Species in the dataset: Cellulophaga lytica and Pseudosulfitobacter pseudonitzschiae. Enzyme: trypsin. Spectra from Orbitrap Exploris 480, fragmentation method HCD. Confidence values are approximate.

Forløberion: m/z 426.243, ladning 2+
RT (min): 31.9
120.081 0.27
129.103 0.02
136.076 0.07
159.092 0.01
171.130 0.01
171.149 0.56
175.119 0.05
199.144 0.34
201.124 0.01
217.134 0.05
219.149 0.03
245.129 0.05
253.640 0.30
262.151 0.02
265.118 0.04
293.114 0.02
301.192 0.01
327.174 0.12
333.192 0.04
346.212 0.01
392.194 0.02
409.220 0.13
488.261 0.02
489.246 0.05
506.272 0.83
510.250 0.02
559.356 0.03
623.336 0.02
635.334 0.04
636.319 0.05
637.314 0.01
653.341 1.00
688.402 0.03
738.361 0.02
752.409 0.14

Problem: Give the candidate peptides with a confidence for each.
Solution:
1. VVFPFSR: 99%

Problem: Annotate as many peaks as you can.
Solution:
y1 175.12
y2 262.15
y3 409.22
y4 506.27
y4(2+) 253.64
y5 653.34
y5(2+) 327.17
y6 752.41
b2 199.14
b3 346.21
y3-NH3 392.19
y4-H2O 488.26
y4-NH3 489.25
y5-H2O 635.33
y5-NH3 636.32
a2 171.15
internal FP-CO 217.13
internal FP 245.13
immonium F 120.08